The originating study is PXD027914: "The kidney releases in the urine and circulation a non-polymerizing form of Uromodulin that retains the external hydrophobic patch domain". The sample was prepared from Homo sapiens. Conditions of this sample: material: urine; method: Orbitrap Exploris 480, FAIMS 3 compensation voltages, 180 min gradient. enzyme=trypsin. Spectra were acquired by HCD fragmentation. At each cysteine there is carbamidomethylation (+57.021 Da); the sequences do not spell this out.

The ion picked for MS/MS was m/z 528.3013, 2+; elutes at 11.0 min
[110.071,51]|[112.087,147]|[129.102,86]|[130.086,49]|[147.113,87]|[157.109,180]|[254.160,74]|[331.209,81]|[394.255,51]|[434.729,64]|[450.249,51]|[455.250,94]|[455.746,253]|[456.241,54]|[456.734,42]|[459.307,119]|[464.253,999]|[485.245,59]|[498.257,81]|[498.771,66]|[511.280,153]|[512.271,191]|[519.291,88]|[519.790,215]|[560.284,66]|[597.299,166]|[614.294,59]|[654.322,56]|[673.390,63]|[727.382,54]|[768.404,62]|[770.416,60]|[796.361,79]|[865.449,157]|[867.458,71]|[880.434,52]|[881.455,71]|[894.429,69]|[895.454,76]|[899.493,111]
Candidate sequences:
  RPEVDGVRK	0.99
Mods: none
Formula: C44H78N16O14
Mass error: -0.3 ppm
Intensity explained: 31%
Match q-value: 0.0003
Taxon: Homo sapiens
Precursor neutral mass: 1054.588 Da
Residues whose order the peaks leave open: V4-D5, V7-R8
Assigned peaks:
147.11,y1 +K
459.31,y4 +GVR
673.39,y6 +VD
899.49,y8 +PE
450.25,y8++
254.16,b2 +RP
597.30,b5 +EVD
654.32,b6 +G
455.25,b8++ +VR
129.10,y1-H2O
130.09,y1-NH3
519.29,precursor-H2O++
519.79,precursor-NH3++
112.09,Imm-R-NH3